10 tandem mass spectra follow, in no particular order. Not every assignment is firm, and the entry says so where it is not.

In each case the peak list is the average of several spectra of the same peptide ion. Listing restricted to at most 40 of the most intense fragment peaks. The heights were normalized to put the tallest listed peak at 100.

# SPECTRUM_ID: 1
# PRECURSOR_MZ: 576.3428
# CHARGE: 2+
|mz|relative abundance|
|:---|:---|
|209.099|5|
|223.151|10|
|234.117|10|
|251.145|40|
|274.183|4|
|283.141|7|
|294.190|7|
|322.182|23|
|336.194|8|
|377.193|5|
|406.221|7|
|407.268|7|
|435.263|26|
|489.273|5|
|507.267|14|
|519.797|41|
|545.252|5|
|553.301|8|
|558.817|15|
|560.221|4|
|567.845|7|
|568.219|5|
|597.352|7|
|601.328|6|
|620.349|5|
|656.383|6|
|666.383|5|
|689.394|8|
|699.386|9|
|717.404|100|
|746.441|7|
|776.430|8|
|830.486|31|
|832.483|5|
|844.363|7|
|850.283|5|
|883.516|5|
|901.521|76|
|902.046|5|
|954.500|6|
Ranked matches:
1. LHAIPLTATSK: 99%
Mods: none; Monoisotopic mass: 1150.6710 Da; Share of listed intensity explained: 66%; Cleavages seen: 6 of 10; Protein's organism: Zea mays
Assigned peaks: 209.099 [internal-HA], 223.151 [a2], 251.145 [b2], 294.190 [a3], 322.182 [b3], 406.221 [y4], 407.268 [a4], 435.263 [b4], 507.267 [y5], 620.349 [y6], 699.386 [y7-H2O], 717.404 [y7], 746.441 [b7], 830.486 [y8], 883.516 [y9-H2O], 901.521 [y9]

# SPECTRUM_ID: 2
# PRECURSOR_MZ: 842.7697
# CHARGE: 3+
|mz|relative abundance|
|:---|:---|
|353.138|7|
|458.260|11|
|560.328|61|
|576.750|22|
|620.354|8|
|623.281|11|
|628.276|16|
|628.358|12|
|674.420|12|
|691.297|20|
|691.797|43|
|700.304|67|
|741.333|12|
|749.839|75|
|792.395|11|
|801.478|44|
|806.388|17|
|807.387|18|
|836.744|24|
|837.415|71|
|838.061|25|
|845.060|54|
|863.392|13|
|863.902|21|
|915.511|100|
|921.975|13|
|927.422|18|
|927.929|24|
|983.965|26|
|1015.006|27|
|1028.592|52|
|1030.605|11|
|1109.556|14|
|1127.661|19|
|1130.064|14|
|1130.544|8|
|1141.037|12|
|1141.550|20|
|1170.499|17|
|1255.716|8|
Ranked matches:
1. NPVDYHNASTATQVLNQLGSAVVK: 90%
Mods: none; Monoisotopic mass: 2525.2874 Da; Share of listed intensity explained: 70%; Cleavages seen: 9 of 23
Assigned peaks: 458.260 [y9++], 560.328 [y6], 576.750 [b11-H2O++], 628.358 [y12++], 691.297 [b13-H2O++], 691.797 [b13-NH3++], 700.304 [b13++], 741.333 [b14-NH3++], 749.839 [b14++], 801.478 [y8], 806.388 [b15++], 836.744 [precursor-H2O+++], 863.392 [b16++], 863.902 [b16++ isotope], 915.511 [y9], 927.422 [b17++], 927.929 [b17++ isotope], 983.965 [b18++], 1028.592 [y10], 1127.661 [y11], 1141.037 [b22++], 1141.550 [b22++ isotope], 1170.499 [b11], 1255.716 [y12]

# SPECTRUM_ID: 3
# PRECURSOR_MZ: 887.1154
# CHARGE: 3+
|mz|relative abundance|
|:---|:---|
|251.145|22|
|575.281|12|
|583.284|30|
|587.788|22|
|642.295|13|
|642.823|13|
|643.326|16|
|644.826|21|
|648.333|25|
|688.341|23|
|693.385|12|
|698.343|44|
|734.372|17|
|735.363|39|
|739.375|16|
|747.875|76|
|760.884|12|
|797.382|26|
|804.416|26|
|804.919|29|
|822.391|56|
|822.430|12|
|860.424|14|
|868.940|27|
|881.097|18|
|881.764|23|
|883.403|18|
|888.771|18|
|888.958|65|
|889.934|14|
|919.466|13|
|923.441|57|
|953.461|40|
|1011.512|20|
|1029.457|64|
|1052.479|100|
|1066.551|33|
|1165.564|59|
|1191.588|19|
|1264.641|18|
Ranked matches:
1. LHTILDEMISGGQVIETSSEQIMK: 99%
Mods: none; Monoisotopic mass: 2658.3245 Da; Share of listed intensity explained: 71%; Cleavages seen: 13 of 23
Assigned peaks: 251.145 [b2], 583.284 [y10++], 648.333 [y5], 688.341 [y12-NH3++], 693.385 [b6], 698.343 [b13++], 735.363 [y6], 739.375 [b14-NH3++], 747.875 [b14++], 797.382 [y15++], 804.416 [b15++], 804.919 [b15++ isotope], 822.391 [y7], 822.430 [b7], 860.424 [b16-NH3++], 868.940 [b16++], 881.097 [precursor-H2O+++], 919.466 [b17++], 923.441 [y8], 953.461 [b8], 1052.479 [y9], 1066.551 [b9], 1165.564 [y10], 1191.588 [b22++], 1264.641 [y11]

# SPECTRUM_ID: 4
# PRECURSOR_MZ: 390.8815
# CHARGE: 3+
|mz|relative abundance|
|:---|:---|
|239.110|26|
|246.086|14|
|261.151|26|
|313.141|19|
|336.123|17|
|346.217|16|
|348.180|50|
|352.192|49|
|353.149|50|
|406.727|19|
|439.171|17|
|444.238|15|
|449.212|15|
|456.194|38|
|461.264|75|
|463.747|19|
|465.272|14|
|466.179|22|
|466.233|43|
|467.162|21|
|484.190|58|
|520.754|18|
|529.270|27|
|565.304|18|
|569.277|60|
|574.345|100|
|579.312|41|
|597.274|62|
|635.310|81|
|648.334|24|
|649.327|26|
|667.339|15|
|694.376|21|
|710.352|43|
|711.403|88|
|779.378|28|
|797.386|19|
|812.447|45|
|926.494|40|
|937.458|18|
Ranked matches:
1. LMNTHLLSNK: 99%
Mods: none; Monoisotopic mass: 1169.6227 Da; Share of listed intensity explained: 69%; Cleavages seen: 8 of 9; Protein's organism: Zea mays
Assigned peaks: 239.110 [internal-TH], 246.086 [internal-MN], 261.151 [y2], 348.180 [y3], 352.192 [internal-THL], 353.149 [internal-NTH], 406.727 [y7++], 444.238 [y4-NH3], 461.264 [y4], 463.747 [y8++], 465.272 [internal-THLL], 466.233 [internal-NTHL], 484.190 [internal-MNTH], 520.754 [y9-NH3++], 529.270 [y9++], 569.277 [a5], 574.345 [y5], 597.274 [b5], 694.376 [y6-NH3], 710.352 [b6], 711.403 [y6], 812.447 [y7], 926.494 [y8]

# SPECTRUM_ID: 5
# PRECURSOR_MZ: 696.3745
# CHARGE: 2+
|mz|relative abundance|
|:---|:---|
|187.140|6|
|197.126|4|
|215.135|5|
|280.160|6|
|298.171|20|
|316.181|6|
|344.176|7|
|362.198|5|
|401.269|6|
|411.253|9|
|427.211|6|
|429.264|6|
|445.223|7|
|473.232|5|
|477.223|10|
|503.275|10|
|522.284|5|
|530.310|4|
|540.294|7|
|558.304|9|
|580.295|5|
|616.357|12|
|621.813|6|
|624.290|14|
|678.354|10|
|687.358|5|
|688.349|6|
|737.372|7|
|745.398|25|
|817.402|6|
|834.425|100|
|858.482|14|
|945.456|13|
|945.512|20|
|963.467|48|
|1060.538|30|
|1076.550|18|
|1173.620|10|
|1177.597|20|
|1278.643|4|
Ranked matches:
1. LTTIEPLFDTNK: 99%
Mods: none; Monoisotopic mass: 1390.7344 Da; Share of listed intensity explained: 69%; Cleavages seen: 9 of 11
Assigned peaks: 187.140 [a2], 197.126 [b2-H2O], 215.135 [b2], 298.171 [b3-H2O], 316.181 [b3], 344.176 [internal-TIE], 362.198 [y3], 401.269 [a4], 411.253 [b4-H2O], 429.264 [b4], 445.223 [internal-TTIE], 473.232 [y8-H2O++], 477.223 [y4], 530.310 [a5], 540.294 [b5-H2O], 558.304 [b5], 580.295 [y10-H2O++], 624.290 [y5], 687.358 [precursor-H2O++], 737.372 [y6], 817.402 [y7-NH3], 834.425 [y7], 945.456 [y8-H2O], 963.467 [y8], 1076.550 [y9], 1177.597 [y10], 1278.643 [y11]

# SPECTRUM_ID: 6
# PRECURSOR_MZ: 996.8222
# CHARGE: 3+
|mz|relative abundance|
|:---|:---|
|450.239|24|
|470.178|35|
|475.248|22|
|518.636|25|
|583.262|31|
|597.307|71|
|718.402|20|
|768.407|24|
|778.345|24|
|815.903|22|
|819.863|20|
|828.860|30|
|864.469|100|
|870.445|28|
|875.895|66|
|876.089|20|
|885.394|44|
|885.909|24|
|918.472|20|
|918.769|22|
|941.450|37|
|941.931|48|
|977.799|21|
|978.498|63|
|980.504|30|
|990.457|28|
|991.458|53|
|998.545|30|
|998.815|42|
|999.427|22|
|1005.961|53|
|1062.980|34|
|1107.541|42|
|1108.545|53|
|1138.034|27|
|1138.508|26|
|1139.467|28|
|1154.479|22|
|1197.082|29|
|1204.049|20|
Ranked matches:
1. NC(+57.02)LEHTGADGVLSAETLLENPAVFAGFR: 60%
Assigned peaks: 450.239 [y4], 597.307 [y5], 864.469 [y8], 875.895 [b17-H2O++], 941.450 [b18++], 978.498 [y9], 1005.961 [b19++], 1062.980 [b20++], 1107.541 [y10], 1108.545 [y22-H2O++], 1138.034 [b22-H2O++], 1138.508 [b22-NH3++], 1154.479 [b11]

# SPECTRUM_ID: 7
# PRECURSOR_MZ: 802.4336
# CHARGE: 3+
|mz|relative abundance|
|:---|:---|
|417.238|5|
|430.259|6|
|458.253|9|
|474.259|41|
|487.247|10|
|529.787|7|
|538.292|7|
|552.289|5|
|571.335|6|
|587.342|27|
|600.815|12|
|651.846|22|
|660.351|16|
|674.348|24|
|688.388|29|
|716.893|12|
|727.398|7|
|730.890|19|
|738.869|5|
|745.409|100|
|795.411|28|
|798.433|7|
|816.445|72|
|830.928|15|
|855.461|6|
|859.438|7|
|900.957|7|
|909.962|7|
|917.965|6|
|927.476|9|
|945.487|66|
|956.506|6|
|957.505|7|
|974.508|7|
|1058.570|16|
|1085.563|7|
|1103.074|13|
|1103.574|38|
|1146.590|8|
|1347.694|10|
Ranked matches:
1. LSSGLIFHTFPFIEAGTLGEIR: 99%
Mods: none; Monoisotopic mass: 2404.2791 Da; Share of listed intensity explained: 94%; Cleavages seen: 16 of 21; Protein's organism: Zea mays
Assigned peaks: 417.238 [y3], 430.259 [a5], 458.253 [b5], 474.259 [y4], 487.247 [internal-PFIE], 529.787 [y10++], 552.289 [b10++], 571.335 [b6], 587.342 [y5], 600.815 [b11++], 651.846 [y12++], 674.348 [b12++], 688.388 [y6], 727.398 [y7-H2O], 730.890 [b13++], 745.409 [y7], 795.411 [b14++], 798.433 [y8-H2O], 816.445 [y8], 830.928 [b15++], 855.461 [b8], 859.438 [b16++], 900.957 [b17-H2O++], 909.962 [b17++], 917.965 [y16++], 927.476 [y9-H2O], 945.487 [y9], 956.506 [b9], 957.505 [b18-H2O++], 974.508 [y17++], 1058.570 [y10], 1085.563 [b10-H2O], 1103.074 [y20++], 1103.574 [b10], 1146.590 [y21++], 1347.694 [b12]

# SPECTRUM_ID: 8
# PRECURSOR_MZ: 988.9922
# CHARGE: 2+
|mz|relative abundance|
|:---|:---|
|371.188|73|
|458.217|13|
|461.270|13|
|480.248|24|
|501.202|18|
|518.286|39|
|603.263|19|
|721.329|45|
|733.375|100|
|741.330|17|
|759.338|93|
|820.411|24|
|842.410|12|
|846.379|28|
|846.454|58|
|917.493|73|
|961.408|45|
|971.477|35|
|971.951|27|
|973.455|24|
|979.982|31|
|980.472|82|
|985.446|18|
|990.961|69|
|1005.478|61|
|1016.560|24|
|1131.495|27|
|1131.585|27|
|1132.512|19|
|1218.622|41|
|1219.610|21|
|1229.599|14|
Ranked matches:
1. LQESSDVSDVAISQGSNIK: 99%
Mods: none; Monoisotopic mass: 1975.9698 Da; Share of listed intensity explained: 68%; Cleavages seen: 10 of 18
Assigned peaks: 371.188 [b3], 458.217 [b4], 461.270 [y4], 518.286 [y5], 733.375 [y7], 741.330 [b7-H2O], 759.338 [b7], 846.379 [b8], 846.454 [y8], 917.493 [y9], 961.408 [b9], 979.982 [precursor-H2O++], 980.472 [precursor-NH3++], 1016.560 [y10], 1131.495 [b11], 1131.585 [y11], 1132.512 [b11 isotope], 1218.622 [y12], 1219.610 [y12 isotope]

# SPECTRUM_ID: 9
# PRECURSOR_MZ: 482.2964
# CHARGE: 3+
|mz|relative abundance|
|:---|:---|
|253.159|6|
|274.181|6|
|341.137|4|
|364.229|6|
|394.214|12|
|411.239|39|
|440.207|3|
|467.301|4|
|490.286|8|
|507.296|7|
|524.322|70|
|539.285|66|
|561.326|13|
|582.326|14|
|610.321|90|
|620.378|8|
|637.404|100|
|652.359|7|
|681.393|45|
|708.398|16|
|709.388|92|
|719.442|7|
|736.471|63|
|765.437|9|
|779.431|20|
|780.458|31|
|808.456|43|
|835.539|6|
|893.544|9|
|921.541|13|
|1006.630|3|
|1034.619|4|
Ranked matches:
1. LRPGDAVVLLHVR: 99%
Mods: none; Monoisotopic mass: 1443.8674 Da; Share of listed intensity explained: 91%; Cleavages seen: 7 of 12
Assigned peaks: 253.159 [b2-NH3], 274.181 [y2], 341.137 [internal-PGDA], 364.229 [internal-LLH], 394.214 [y3-NH3], 411.239 [y3], 440.207 [internal-PGDAV], 507.296 [y4-NH3], 524.322 [y4], 539.285 [b5], 582.326 [a6], 610.321 [b6], 620.378 [y5-NH3], 637.404 [y5], 681.393 [a7], 709.388 [b7], 719.442 [y6-NH3], 736.471 [y6], 780.458 [a8], 808.456 [b8], 835.539 [y7], 893.544 [a9], 921.541 [b9], 1006.630 [a10], 1034.619 [b10]

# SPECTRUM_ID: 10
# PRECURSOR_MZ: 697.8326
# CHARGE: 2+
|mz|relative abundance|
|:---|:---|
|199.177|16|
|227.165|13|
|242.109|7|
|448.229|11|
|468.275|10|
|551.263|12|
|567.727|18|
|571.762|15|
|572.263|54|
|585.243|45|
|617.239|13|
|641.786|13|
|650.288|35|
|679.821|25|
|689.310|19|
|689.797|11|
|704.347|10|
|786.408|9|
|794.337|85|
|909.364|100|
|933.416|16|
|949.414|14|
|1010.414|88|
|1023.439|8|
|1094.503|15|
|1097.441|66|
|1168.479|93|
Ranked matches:
1. LLASTDGSSDAAMR: 99%
Mods: none; Monoisotopic mass: 1393.6507 Da; Share of listed intensity explained: 64%; Cleavages seen: 7 of 13
Assigned peaks: 199.177 [a2], 448.229 [y4], 468.275 [b5-H2O], 650.288 [y6], 689.310 [precursor-NH3++], 794.337 [y8], 909.364 [y9], 1010.414 [y10], 1097.441 [y11], 1168.479 [y12]

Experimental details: The sample comes from Zea mays. Fragmentation: CID.